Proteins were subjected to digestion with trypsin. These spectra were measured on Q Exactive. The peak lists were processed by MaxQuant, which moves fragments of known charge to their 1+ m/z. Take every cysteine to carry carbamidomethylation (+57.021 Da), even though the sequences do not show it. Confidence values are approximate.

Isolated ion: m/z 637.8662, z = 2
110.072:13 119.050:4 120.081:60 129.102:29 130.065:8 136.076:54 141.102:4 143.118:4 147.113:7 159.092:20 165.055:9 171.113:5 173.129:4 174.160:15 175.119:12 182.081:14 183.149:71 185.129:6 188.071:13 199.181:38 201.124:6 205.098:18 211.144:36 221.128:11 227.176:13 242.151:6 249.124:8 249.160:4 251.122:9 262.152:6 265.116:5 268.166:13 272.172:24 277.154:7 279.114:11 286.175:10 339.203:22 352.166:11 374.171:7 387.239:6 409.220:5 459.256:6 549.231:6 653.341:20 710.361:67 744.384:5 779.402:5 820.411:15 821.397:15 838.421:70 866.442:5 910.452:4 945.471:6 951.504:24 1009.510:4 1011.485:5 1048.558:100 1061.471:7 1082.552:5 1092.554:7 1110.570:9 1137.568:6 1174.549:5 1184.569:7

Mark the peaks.
1048.558 y9+, 183.149 int. LP-CO, 838.421 y7+, 710.361 y6+, 120.081 F immonium, 199.181 a2+, 211.144 int. LP, 951.504 y8+, 339.203 int. PLQ, 653.341 y5+, 821.397 y7-NH3+, 820.411 y7-H2O+, 227.176 b2+, 175.119 y1+, 262.152 y2+, 242.151 int. LQ, 409.220 y3+

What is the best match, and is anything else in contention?
ILPLQGPFFSR
Chance of being right: 99%

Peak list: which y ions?
y1, y2, y3, y5, y6, y7, y8 and y9.

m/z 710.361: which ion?
m/z 710.361 corresponds to y6+, i.e. the last 6 residues (GPFFSR), charge 1+.

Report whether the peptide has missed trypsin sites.
It has none.